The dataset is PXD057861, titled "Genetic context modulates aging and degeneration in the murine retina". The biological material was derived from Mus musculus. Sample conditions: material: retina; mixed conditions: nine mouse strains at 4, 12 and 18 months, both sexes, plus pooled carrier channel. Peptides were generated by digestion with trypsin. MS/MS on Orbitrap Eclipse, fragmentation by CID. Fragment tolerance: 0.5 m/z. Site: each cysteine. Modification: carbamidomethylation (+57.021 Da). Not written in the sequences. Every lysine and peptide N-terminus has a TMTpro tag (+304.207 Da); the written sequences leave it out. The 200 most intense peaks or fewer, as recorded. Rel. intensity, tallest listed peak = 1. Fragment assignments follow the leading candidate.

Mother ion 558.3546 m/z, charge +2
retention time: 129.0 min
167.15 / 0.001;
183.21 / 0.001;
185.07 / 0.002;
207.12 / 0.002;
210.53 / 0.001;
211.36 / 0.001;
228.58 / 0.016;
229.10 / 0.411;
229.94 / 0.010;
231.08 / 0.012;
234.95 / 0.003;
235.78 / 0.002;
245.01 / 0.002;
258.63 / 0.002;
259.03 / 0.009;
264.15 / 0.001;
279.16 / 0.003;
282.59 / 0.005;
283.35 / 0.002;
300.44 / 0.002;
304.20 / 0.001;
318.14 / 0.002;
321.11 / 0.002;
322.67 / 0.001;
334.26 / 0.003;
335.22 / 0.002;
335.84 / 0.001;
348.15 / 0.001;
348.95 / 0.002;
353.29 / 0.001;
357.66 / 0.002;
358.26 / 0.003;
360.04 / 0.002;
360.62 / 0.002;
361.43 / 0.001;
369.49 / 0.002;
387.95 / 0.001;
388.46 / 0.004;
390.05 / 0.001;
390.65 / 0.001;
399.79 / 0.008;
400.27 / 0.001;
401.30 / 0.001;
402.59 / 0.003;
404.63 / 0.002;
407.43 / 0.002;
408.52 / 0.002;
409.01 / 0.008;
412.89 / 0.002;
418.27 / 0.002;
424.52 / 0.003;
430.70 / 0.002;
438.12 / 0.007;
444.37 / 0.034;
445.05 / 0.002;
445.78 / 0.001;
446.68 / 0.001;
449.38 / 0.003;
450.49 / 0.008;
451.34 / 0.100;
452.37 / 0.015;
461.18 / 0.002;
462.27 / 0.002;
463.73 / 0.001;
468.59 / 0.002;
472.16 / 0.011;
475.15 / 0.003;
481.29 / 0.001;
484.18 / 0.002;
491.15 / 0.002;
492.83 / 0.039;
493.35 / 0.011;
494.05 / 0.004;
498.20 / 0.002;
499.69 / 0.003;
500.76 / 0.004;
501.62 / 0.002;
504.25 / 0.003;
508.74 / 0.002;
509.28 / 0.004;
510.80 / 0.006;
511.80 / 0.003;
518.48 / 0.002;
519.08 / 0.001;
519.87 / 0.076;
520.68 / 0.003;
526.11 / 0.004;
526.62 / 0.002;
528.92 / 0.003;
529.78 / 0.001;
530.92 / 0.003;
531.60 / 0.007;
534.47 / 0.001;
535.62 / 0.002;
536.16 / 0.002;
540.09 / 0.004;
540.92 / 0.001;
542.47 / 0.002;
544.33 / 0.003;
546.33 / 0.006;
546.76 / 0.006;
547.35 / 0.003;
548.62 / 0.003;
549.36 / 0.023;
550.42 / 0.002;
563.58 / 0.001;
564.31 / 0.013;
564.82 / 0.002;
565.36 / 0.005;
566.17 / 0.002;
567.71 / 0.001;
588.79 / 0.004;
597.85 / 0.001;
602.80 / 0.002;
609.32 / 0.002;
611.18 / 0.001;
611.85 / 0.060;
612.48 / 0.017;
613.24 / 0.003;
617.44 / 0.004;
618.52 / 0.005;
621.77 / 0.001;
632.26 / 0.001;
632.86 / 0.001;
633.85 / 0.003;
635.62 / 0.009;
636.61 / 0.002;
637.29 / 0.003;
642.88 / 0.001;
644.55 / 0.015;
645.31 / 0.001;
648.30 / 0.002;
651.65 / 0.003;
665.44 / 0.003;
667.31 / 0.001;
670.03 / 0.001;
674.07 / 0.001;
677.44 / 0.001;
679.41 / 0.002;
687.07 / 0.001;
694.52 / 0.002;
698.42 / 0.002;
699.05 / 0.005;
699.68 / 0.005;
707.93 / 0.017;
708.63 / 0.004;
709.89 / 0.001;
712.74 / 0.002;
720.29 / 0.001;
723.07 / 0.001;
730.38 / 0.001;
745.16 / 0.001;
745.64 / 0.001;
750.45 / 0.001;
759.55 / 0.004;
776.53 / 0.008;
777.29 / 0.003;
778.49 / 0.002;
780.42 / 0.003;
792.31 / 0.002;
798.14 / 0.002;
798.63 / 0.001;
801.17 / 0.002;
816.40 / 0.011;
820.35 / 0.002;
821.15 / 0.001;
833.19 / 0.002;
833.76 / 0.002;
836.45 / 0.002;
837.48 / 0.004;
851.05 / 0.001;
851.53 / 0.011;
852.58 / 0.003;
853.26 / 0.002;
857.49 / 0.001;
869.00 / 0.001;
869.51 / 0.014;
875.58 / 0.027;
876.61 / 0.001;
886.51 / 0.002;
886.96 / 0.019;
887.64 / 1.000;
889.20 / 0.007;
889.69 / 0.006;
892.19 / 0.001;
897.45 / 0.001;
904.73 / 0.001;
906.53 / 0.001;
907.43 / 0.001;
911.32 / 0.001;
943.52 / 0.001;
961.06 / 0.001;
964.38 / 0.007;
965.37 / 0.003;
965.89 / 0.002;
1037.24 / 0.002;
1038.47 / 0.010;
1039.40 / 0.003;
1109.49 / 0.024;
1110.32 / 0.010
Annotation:
  229.10 y2+
  549.36 parent-H2O++
  887.64 b6+
Candidate sequences:
- LLLDGAPL: 60%